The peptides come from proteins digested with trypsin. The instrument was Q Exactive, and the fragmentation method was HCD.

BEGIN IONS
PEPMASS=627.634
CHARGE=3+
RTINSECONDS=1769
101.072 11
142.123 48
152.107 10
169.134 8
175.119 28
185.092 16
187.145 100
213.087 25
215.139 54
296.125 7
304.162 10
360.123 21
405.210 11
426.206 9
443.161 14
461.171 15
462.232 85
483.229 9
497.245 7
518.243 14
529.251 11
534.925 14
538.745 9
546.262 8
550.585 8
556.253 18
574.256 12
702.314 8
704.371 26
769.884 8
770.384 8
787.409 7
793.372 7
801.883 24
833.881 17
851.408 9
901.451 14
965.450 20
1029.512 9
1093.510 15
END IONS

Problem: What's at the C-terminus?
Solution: R = arginine.

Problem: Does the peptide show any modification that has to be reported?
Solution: Yes: oxidation on M5, oxidation on M10 and a diglycine remnant of ubiquitin on K11.

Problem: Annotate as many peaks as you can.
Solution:
m/z 175.119: y1 +R
m/z 304.162: y2 +E
m/z 405.210: y3 +T
m/z 462.232: y4 +G
m/z 704.371: y5 +K[+114.0429]
m/z 851.408: y6 +M[+15.9949]
m/z 426.206: y6^2
m/z 965.450: y7 +N
m/z 483.229: y7^2
m/z 1093.510: y8 +Q
m/z 833.881: y13^2
m/z 556.253: y13^3
m/z 215.139: b2 +IT
m/z 574.256: b5 +PDM[+15.9949]
m/z 787.409: y6-CH4SO
m/z 901.451: y7-CH4SO
m/z 1029.512: y8-CH4SO
m/z 538.745: y8-NH3^2
m/z 801.883: y13-CH4SO^2
m/z 770.384: b7-H2O
m/z 187.145: a2
m/z 546.262: a5
m/z 185.092: PD-CO internal
m/z 213.087: PD internal
m/z 360.123: PDM[+15.9949] internal
m/z 461.171: TPDM[+15.9949] internal
m/z 702.314: PDM[+15.9949]TLQ internal
m/z 101.072: Imm-Q

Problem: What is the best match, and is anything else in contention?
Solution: ITPDM[+15.9949]TLQNM[+15.9949]K[+114.0429]GTER 0.99